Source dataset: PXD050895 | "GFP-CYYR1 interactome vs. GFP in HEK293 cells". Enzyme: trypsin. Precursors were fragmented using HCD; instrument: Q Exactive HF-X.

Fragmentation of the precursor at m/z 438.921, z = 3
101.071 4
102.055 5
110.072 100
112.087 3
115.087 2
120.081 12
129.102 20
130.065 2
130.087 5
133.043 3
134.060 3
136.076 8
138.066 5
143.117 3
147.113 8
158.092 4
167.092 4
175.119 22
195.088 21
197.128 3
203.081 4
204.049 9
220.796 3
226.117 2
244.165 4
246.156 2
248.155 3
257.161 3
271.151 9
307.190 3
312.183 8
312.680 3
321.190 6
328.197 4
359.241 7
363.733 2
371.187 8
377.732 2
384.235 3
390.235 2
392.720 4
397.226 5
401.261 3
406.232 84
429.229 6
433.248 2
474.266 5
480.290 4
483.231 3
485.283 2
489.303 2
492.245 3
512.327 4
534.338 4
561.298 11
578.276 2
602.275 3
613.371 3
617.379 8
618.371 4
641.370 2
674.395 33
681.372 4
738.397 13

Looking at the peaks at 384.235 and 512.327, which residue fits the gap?
The match is lysine (K): gap 128.092, residue mass 128.095.

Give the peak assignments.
{"y1 +R": 175.12, "y2 +A": 246.16, "y3 +L": 359.24, "y4 +D": 474.27, "y5 +S": 561.30, "b3 +RIN": 384.24, "b4 +K": 512.33, "b5 +E": 641.37, "b5^2+": 321.19, "b6^2+ +L": 377.73, "y1-NH3": 158.09, "b4-NH3^2+": 248.16, "b5-H2O^2+": 312.18, "b5-NH3^2+": 312.68, "p-NH3^3+": 433.25, "imm(E)": 102.06, "imm(R-NH3)": 112.09}

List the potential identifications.
RINKELSDLAR
Assignment confidence: very strong, 99%
Another precursor seems to contribute: HGM(ox)FLVR, 2+, precursor 438.23. Ions: b2 195.09, y4 534.34, b5 602.28, y5 681.37, y6 738.40